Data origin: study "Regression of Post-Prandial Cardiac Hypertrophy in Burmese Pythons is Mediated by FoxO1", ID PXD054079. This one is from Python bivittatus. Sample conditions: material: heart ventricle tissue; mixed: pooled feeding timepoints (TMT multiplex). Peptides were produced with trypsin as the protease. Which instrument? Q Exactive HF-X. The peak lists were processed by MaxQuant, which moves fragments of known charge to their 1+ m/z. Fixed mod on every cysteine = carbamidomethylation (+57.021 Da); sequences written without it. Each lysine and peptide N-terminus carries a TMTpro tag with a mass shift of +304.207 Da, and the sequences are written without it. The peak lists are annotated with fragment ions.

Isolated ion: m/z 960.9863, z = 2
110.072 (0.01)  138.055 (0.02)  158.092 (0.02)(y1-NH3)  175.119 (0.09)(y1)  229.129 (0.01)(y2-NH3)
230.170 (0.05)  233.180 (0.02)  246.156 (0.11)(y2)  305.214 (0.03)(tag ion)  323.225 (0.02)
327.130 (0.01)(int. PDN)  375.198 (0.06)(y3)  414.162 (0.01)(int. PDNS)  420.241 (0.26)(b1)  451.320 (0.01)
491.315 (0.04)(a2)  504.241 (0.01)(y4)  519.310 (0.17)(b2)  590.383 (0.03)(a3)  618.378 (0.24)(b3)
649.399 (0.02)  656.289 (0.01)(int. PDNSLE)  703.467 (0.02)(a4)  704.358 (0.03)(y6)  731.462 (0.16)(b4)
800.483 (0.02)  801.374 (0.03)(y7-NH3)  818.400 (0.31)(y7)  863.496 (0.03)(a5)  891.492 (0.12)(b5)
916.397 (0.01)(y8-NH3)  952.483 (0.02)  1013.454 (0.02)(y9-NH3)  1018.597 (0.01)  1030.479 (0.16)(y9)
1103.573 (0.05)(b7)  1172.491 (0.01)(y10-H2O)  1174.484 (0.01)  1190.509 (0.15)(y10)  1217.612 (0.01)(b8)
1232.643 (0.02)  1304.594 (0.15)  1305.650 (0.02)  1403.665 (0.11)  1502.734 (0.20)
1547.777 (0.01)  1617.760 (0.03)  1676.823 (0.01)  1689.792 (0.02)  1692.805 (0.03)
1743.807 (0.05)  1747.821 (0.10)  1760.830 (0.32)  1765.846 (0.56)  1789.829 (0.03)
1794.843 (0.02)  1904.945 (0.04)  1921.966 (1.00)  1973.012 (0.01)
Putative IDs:
#1 DVVICPDNSLEEAR, confident, 99%
PTMs: only the fixed ones
Calculated monoisotopic mass: 1919.9583 Da
Mass error: -0.1 ppm
Explained intensity: 43%
Cleavages seen: 11 of 13
Protein match: Parkinson disease protein 7 homolog (PARK7, A0A9F5MPH5)
Protein's organism: Python bivittatus
Order taken from the database: P6-D7, S9-L10